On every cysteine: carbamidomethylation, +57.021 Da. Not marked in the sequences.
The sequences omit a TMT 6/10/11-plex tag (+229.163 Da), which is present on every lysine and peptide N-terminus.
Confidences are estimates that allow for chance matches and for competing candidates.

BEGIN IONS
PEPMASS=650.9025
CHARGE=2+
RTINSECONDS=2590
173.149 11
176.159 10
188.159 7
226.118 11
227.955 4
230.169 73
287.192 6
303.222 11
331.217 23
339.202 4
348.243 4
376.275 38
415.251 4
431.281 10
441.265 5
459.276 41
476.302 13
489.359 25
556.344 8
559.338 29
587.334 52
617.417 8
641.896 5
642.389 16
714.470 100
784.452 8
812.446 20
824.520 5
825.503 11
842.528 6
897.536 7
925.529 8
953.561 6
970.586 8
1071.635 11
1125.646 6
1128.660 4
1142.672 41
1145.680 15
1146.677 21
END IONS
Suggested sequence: TQQPQLK
Confidence in the match: confident, 99%
Other contenders: none close
Chemical formula: C52[13C]8H103N13[15N]2O16 | Calculated mass: 1299.7916 Da | Mass error: -0.9 ppm | Matched intensity: 76% | Bond coverage: 6 of 6 | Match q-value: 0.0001 | Organism: Drosophila melanogaster | Order not fixed by the main ion series: none
Peaks accounted for:
internal-QP	226.12
intact tag	230.17
a1	303.22
b1	331.22
internal-PQL	339.20
y1	376.28
a2	431.28
b2-H2O	441.27
b2	459.28
y2	489.36
a3	559.34
b3	587.33
y3	617.42
precursor-H2O 2+	641.90
precursor-NH3 2+	642.39
y4	714.47
a5	784.45
b5	812.45
y5-NH3	825.50
y5	842.53
a6	897.54
b6	925.53
y6-NH3	953.56
y6	970.59

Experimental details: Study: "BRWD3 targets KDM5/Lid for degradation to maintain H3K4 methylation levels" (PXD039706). The specimen is from Drosophila melanogaster. Sample details: material: embryos; time: 18-24 h after egg laying; extract: anti-HA immunoprecipitation; mixed conditions: BRWD3-HA IP and Oregon-R control IP, 3 replicates each. Enzymatic digestion was performed using trypsin. Setup: Orbitrap Fusion, HCD.